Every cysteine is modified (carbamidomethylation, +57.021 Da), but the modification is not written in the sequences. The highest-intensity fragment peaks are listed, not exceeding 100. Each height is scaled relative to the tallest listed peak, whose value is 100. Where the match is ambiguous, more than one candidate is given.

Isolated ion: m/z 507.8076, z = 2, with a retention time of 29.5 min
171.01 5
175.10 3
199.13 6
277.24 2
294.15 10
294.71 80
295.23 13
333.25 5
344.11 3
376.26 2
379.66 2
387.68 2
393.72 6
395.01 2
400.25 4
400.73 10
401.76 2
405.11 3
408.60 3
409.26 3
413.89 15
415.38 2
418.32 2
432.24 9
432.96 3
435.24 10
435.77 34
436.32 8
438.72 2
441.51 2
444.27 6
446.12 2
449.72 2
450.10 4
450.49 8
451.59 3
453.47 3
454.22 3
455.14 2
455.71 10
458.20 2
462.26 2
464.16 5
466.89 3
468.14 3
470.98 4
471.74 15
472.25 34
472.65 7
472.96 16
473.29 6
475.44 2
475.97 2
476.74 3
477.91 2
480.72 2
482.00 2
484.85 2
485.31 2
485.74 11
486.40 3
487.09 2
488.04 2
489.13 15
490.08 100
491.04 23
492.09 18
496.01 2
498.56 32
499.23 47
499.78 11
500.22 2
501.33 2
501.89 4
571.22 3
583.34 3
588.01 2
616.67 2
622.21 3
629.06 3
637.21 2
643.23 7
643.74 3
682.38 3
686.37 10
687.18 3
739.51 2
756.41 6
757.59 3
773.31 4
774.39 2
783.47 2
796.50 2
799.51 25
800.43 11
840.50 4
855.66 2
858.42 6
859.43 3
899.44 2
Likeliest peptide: VVIDRVTGR
ID confidence: almost certain
Modifications: none | Calculated mass: 1013.5982 Da | Precursor mass error: +2.4 ppm | Explained intensity: 28% | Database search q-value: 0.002 | Observed mass: 1013.601 Da
Fragment annotation: y1 = 175.10; b2 = 199.13; b3-H2O = 294.15; y5^2+ = 294.71; y3 = 333.25; b4-H2O = 409.26; y4 = 432.24; parent-H2O^2+ = 499.23; b5 = 583.34; b6 = 682.38; y6-NH3 = 686.37; y6-NH3 13C = 687.18; b7 = 783.47; y7-NH3 = 799.51; y7-NH3 13C = 800.43; b8 = 840.50

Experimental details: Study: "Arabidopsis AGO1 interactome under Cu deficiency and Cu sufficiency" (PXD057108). Sample from Arabidopsis thaliana. Experimental condition: strain: Col-0; material: seedlings; time: 12 days growth; extract: Strep-Tactin affinity purification of TST-AGO1 complexes. Protein digestion was performed with trypsin. Precursors were fragmented using CID; instrument: Orbitrap Fusion. MS2 resolution: low (0.5 m/z tolerance).